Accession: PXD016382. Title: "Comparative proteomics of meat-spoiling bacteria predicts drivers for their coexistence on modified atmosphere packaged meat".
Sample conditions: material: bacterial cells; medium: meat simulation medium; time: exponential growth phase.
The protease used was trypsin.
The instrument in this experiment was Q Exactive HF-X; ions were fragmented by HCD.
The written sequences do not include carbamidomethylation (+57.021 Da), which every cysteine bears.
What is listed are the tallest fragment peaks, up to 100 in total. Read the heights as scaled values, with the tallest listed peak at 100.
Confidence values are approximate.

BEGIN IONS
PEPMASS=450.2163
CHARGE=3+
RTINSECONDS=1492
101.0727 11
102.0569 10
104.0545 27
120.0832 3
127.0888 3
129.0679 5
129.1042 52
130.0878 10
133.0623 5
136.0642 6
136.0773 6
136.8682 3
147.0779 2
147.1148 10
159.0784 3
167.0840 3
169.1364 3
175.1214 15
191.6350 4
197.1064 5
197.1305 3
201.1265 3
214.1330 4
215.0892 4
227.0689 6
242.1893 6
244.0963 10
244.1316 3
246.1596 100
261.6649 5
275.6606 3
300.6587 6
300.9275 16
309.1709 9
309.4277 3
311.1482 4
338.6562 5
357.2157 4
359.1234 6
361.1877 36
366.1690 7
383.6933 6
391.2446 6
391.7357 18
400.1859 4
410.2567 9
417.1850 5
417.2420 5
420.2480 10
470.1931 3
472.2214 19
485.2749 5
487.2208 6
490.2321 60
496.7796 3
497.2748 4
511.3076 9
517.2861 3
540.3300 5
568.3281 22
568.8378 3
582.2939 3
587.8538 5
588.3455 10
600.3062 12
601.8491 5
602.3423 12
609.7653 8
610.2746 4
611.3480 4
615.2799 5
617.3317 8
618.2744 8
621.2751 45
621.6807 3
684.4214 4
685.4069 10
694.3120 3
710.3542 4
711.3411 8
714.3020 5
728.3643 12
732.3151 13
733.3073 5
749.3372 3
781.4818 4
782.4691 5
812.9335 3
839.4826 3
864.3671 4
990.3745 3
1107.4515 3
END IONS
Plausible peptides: {"LKDQDQMEDAR": 0.99}
Elemental formula: C53H89N17O22S
Monoisotopic mass: 1347.6089 Da
Precursor error: +13.5 ppm
Matched intensity: 53%
Cleavages seen: 10 of 10
Precursor neutral mass: 1347.627 Da
Annotation:
* 101.07 = Q immonium
* 102.06 = E immonium
* 104.05 = M immonium
* 175.12 = y1
* 242.19 = b2
* 244.10 = int. DQ
* 244.13 = int. KD
* 246.16 = y2
* 300.66 = b5^2
* 357.22 = b3
* 359.12 = int. DQD
* 361.19 = y3
* 366.17 = y6-H2O^2
* 472.22 = y4-H2O
* 485.27 = b4
* 487.22 = int. KDQD
* 490.23 = y4
* 582.29 = b5-H2O
* 600.31 = b5
* 609.77 = y10-NH3^2
* 618.27 = y10^2
* 621.28 = y5
* 710.35 = b6-H2O
* 711.34 = b6-NH3
* 728.36 = b6
* 732.32 = y6-NH3
* 749.34 = y6
* 864.37 = y7
* 1107.45 = y9
Likely also present: GRPVTGPGNRPLK (3+, m/z 450.27): y1 147.11, b2 214.13, b4 410.26, b5 511.31, b6 568.33, y6 684.42, y7 781.48